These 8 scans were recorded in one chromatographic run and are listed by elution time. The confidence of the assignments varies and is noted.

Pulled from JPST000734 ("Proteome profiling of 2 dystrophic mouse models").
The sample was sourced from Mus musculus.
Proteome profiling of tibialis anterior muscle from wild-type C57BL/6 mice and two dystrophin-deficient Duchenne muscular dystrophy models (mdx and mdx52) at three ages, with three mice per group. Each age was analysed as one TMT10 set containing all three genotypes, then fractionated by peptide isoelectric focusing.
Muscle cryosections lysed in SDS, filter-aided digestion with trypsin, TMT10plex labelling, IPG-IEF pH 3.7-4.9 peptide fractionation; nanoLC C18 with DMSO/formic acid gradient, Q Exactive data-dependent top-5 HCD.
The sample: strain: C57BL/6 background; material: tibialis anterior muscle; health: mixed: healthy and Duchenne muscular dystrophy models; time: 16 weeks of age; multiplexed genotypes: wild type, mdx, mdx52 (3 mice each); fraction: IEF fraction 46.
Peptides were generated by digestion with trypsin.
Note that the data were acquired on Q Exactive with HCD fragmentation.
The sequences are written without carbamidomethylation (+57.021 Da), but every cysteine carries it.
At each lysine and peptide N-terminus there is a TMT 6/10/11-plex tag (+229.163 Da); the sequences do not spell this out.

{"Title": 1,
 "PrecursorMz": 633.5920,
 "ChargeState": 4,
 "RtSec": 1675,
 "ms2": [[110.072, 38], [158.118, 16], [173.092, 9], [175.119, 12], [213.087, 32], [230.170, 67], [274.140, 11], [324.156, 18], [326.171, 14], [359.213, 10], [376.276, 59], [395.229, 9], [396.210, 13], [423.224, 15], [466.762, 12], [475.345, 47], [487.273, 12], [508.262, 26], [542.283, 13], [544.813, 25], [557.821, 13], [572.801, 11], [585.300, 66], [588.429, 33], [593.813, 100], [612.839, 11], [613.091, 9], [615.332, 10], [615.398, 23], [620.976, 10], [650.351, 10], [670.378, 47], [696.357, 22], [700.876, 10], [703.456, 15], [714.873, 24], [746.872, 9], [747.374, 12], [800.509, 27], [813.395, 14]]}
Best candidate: EQQM(+15.99)DEKEHTPDIVK selected as M+1
Reliability: 98%
Matched peaks:
230.17 → tag ion
376.28 → y1
475.35 → y2
110.07 → imm(H)
588.43 → y3
800.51 → y5
703.46 → y4
326.17 → internal PDI
813.40 → b5-CH4SO
747.37 → b8++ 13C
487.27 → b2
615.33 → b3
359.21 → b1
746.87 → b8++

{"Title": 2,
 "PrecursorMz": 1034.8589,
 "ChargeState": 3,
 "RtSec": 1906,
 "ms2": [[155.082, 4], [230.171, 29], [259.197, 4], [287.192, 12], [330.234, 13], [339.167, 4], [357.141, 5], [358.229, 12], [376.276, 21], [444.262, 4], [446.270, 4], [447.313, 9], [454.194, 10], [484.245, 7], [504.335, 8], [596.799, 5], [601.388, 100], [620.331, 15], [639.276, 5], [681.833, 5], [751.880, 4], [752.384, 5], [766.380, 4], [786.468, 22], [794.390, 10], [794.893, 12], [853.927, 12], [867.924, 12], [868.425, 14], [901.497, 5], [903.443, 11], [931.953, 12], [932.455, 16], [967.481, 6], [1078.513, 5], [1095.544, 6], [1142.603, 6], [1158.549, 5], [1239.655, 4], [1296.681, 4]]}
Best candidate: MGLERMGAN(+0.98)SLERMGPAMGPALGAGIER
Reliability: 35%
Also possible: MGLERMGANSLERMGPAMGPALGAGIER selected as M+1 (25%)
A deamidated peptide is hard to tell from a heavier isotope of the unmodified one.
Matched peaks under the best match:
230.17 → tag ion
932.46 → b15++
620.33 → y13++
1142.60 → y12
1296.68 → y14
1239.66 → y13

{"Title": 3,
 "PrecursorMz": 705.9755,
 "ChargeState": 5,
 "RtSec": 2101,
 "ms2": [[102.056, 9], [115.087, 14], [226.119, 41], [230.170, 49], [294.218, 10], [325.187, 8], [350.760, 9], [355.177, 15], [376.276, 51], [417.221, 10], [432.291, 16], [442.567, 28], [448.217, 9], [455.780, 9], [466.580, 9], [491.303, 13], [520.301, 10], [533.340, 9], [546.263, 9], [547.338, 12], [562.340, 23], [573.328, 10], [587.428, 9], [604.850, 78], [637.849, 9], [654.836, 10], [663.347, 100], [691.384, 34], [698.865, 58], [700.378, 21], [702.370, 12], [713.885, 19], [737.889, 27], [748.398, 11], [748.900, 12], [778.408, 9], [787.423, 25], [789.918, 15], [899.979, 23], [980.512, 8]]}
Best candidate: KGHEENGDAVTEPQVAEEKIEEANGR selected as M+2
Reliability: 99%
Matched peaks:
663.35 → b8++
698.87 → b9++
230.17 → tag ion
226.12 → internal PQ
442.57 → b8+++
737.89 → y11++
787.42 → y12++
899.98 → y14++
789.92 → b11-H2O++
702.37 → y10++
748.90 → b10++ 13C
748.40 → b10++
654.84 → b8-NH3++
520.30 → b5++
573.33 → y8++
417.22 → y4
294.22 → b1++
455.78 → b4++
546.26 → y5
637.85 → y9++
102.06 → imm(E)
587.43 → b1
325.19 → internal PQV

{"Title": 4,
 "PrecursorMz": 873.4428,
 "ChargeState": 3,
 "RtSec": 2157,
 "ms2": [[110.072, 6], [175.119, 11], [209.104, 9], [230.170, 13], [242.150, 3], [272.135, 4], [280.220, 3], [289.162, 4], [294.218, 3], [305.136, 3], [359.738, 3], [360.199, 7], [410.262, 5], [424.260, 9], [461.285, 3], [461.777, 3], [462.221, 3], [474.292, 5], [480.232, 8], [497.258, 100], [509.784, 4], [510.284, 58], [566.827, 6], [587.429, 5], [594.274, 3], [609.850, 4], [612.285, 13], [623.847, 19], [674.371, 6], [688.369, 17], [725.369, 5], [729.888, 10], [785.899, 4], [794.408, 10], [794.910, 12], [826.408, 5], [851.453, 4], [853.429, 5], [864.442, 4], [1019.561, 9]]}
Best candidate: KMEGDLNEM(+15.99)EIQLN(+0.98)HANR selected as M+1
Reliability: 90%
Matched peaks:
497.26 → y4
510.28 → b5++
623.85 → b7++
688.37 → b8++
612.29 → y5
230.17 → tag ion
175.12 → y1
1019.56 → b5
209.10 → internal HA
424.26 → b3++
480.23 → y4-NH3
360.20 → y3
110.07 → imm(H)
566.83 → b6++
587.43 → b1
826.41 → b10++
725.37 → y6
853.43 → y7
272.14 → y2-NH3
289.16 → y2
294.22 → b1++
359.74 → b2++
242.15 → internal IQ

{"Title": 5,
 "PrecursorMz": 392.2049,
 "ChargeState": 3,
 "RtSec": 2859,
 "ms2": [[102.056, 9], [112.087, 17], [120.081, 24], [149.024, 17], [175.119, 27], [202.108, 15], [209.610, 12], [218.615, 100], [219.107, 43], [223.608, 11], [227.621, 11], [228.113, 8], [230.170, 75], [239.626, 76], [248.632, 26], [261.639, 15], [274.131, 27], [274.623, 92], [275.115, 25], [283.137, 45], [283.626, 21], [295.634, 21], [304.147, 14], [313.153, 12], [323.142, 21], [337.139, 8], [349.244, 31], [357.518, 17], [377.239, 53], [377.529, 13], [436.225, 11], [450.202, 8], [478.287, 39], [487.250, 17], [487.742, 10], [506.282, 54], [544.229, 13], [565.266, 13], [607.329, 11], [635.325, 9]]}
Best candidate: unknown

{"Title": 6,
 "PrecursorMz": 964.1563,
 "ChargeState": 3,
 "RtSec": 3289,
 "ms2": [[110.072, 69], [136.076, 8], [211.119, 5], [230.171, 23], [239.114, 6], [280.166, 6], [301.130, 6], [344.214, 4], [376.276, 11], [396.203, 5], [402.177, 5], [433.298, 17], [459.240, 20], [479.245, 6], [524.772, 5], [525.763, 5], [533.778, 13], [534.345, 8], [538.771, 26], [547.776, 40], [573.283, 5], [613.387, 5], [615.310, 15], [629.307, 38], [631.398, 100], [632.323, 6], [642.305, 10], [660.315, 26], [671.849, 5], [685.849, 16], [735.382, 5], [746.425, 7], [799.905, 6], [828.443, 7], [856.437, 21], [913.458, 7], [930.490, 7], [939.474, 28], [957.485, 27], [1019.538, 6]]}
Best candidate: NDGGSPVTHYIVECLAW(+15.99)DPTGK
Reliability: 75%
Matched peaks:
631.40 → y4
110.07 → imm(H)
547.78 → b9++
629.31 → b10++
939.47 → b8-H2O
957.49 → b8
660.32 → b5
538.77 → b9-H2O++
230.17 → tag ion
856.44 → b7
459.24 → b2
433.30 → y2
685.85 → b11++
376.28 → y1
642.31 → b5-H2O
136.08 → imm(Y)
534.35 → y3
930.49 → y6-H2O
746.43 → y5
828.44 → a7
632.32 → a5
1019.54 → y7
301.13 → internal HY
239.11 → internal TH
799.91 → b13++
211.12 → internal TH-CO
573.28 → b4
613.39 → y4-H2O
402.18 → internal THY
735.38 → b12++
344.21 → b1

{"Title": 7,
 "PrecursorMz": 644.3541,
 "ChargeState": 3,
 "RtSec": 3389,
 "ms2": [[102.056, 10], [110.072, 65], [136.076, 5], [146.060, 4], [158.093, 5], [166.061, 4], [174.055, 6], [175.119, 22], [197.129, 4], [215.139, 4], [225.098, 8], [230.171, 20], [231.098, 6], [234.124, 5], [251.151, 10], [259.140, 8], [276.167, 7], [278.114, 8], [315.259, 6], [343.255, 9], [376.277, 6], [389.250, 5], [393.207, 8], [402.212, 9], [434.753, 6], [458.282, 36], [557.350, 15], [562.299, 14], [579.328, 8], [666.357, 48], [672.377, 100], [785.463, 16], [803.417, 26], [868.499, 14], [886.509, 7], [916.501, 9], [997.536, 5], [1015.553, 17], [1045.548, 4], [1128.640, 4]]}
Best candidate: LDVDITELHSW(+3.99)ITR
Reliability: 90%
Matched peaks:
672.38 → b4
110.07 → imm(H)
666.36 → y5
458.28 → b2
803.42 → y6
175.12 → y1
230.17 → tag ion
1015.55 → b7
785.46 → b5
557.35 → b3
868.50 → b6-H2O
562.30 → y4-NH3
102.06 → imm(E)
251.15 → internal LH
402.21 → y6++
916.50 → y7
343.26 → b1
278.11 → internal SW(+3.99)
579.33 → y4
259.14 → y2-NH3
225.10 → internal HS
393.21 → y6-H2O++
886.51 → b6
276.17 → y2
231.10 → internal TE
315.26 → a1
389.25 → y3
158.09 → y1-NH3
997.54 → b7-H2O
215.14 → internal IT
197.13 → internal IT-H2O
1045.55 → y8
1128.64 → b8

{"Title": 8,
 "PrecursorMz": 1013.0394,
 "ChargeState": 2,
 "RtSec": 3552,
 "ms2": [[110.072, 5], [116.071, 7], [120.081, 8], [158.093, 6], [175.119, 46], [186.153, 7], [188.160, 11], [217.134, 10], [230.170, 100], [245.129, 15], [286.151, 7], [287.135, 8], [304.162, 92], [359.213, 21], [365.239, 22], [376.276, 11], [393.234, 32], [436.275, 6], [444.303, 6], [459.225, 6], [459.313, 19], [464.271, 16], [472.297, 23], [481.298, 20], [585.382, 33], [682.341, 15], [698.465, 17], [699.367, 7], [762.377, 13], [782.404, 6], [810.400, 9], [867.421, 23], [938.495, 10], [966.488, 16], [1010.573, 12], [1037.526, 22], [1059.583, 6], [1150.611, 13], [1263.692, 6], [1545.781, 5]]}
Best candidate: YAW(+31.99)QGVALLPFVDER
Reliability: 90%
Matched peaks:
230.17 → tag ion
304.16 → y2
175.12 → y1
393.23 → b1
867.42 → b5
1037.53 → b7
365.24 → a1
464.27 → b2
966.49 → b6
245.13 → internal PF
682.34 → b3
762.38 → y6
1150.61 → b8
217.13 → internal PF-CO
938.50 → a6
810.40 → b4
120.08 → imm(F)
287.14 → y2-NH3
286.15 → y2-H2O
1059.58 → y9
1263.69 → b9
158.09 → y1-NH3
459.23 → internal PFVD
436.28 → a2
782.40 → a4